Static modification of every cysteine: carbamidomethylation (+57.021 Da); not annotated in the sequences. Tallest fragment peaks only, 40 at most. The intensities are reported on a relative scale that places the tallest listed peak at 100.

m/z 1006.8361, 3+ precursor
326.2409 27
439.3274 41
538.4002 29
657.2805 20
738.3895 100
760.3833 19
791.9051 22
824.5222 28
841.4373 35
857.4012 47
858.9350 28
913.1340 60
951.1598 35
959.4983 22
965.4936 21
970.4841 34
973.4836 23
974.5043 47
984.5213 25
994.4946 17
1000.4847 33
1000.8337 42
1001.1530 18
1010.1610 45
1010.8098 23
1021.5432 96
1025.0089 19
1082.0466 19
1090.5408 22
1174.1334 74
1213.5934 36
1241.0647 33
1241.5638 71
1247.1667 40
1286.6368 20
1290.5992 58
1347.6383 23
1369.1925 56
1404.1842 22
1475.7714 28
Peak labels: 760.38 y6; 1475.77 y12; 738.39 y12²⁺; 1241.06 y21²⁺; 1290.60 y22²⁺; 326.24 b3; 439.33 b4; 538.40 b5; 824.52 b8; 1000.83 parent-H2O³⁺; 1241.56 y21²⁺+i
Likeliest peptide: VILLVNTASECGYTPQLYTLQELQDK plus a sodium ion in place of a proton (+21.982 Da), site not determined
Estimated confidence: 0.40
Alternative assignments: none

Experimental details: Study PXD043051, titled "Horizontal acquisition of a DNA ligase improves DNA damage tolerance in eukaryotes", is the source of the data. Species of origin: Adineta vaga. Conditions of this sample: material: whole animal soluble protein extract. Proteins were proteolysed with trypsin. Analysis was carried out on timsTOF Pro.